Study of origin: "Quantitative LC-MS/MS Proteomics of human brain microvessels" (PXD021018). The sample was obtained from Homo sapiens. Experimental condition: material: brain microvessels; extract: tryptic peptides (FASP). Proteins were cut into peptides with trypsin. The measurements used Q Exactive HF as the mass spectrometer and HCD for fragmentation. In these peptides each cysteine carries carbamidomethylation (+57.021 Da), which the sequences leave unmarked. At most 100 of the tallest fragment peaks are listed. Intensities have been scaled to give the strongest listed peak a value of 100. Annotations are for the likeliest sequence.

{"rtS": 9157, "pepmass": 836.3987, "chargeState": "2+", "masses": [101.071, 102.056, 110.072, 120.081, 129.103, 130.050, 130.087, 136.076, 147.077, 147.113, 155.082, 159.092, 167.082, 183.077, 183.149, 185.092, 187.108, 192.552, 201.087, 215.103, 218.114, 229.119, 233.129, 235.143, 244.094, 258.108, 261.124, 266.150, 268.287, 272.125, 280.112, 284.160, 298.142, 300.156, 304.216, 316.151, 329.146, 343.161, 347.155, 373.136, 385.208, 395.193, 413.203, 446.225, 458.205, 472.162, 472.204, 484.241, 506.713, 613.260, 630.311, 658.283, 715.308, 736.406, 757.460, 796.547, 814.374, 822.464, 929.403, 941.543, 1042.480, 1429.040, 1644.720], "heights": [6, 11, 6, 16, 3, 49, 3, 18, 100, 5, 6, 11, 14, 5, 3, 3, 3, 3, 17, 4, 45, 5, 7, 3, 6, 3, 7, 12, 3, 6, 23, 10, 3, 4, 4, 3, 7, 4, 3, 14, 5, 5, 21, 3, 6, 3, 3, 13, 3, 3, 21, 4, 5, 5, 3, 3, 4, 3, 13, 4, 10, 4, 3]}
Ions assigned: 147.077 [y1]; 130.050 [y1-NH3]; 218.114 [y2]; 630.311 [y6]; 413.203 [DLPS internal]; 201.087 [y2-NH3]; 373.136 [DGAE internal]; 167.082 [PS-H2O internal]; 929.403 [b9]; 484.241 [PSVEA internal]; 266.150 [PSV-H2O internal]; 102.056 [Imm-E]; 159.092 [Imm-W]; 1042.480 [b10]; 284.160 [PSV internal]; 329.146 [y3-H2O]; 244.094 [DGA internal]; 458.205 [WGVD internal]; 272.125 [b3]; 101.071 [Imm-Q]; 715.308 [b7]; 229.119 [DL internal]; 385.208 [GVDL internal]; 658.283 [b6]; 300.156 [VEA internal]; 215.103 [b2]; 814.374 [b8]; 343.161 [b4]; 258.108 [GAE internal]; 347.155 [y3]; 446.225 [y4]; 185.092 [PS internal]; 316.151 [SVE internal]; 187.108 [a2]; 298.142 [SVE-H2O internal]; 472.204 [b5]
First choice: VDGAEWGVDLPSVEAQ
Estimated confidence: 0.99
PTMs: none
Theoretical neutral mass: 1670.7788 Da
Cleavages seen: 13 of 15
From protein: Plectin (PLEC, Q15149)
Protein positions: 676-691
Precursor neutral mass: 1670.783 Da
Specificity: one end was not made by the enzyme